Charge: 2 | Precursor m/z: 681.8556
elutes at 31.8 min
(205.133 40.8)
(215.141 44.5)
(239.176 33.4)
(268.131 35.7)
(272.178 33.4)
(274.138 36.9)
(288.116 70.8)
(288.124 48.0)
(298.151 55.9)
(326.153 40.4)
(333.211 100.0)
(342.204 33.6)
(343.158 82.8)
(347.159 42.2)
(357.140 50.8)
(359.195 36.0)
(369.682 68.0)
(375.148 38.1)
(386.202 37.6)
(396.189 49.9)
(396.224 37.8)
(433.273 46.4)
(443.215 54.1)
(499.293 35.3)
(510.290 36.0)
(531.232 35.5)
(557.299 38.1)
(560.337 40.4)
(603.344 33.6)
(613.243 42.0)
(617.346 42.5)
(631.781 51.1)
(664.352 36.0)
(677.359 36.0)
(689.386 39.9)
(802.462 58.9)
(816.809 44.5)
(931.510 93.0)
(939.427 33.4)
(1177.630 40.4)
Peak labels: b3 (274.138), int(SAE) (288.116), y3 (333.211), b4-H2O (343.158), int(SSAE) (375.148), y5 (560.337), y7 (802.462), y8 (931.510)
Rank 1: SVSSAEIEVQSVK (99%)
Calculated mass: 1361.7038 Da
Explained intensity: 28%
Order not fixed by the main ion series: S1-S3, S4-A5, I7-E8, V9-Q10, S11-K13

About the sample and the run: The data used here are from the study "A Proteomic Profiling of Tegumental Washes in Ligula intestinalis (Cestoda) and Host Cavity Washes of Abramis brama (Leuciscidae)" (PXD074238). The sample: extract: PBS wash with protease inhibitors. The digest was prepared with trypsin. The mass spectrometer used for acquisition was timsTOF Pro.